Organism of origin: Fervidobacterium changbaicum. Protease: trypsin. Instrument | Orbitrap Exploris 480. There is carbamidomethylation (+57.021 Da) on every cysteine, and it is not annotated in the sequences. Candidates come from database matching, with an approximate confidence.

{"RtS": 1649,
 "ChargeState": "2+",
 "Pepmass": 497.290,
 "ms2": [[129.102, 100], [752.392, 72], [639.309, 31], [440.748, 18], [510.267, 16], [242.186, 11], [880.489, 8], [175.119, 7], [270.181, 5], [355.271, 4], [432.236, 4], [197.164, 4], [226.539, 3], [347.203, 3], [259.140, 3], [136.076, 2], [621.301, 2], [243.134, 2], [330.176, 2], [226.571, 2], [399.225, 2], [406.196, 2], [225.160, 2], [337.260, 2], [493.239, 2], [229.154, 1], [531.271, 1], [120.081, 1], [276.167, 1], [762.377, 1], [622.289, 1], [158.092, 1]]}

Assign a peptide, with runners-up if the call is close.
IKIEYATR (very high, 99%)

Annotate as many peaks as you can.
y1 at 175.119 | y2 at 276.167 | y3 at 347.203 | y4 at 510.267 | y5 at 639.309 | y6 at 752.392 | y7 at 880.489 | y7++ at 440.748 | b2 at 242.186 | b3 at 355.271 | y1-NH3 at 158.092 | y2-NH3 at 259.140 | y3-NH3 at 330.176 | y4-NH3 at 493.239 | y5-H2O at 621.301 | y5-NH3 at 622.289 | y7-NH3++ at 432.236 | b2-NH3 at 225.160 | b3-H2O at 337.260 | internal IE at 243.134 | internal IEY at 406.196 | Imm-Y at 136.076

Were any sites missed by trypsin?
1 skipped, after K2.

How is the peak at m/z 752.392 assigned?
The ion observed at m/z 752.392 is y6. It represents the last 6 residues (IEYATR), charge 1+.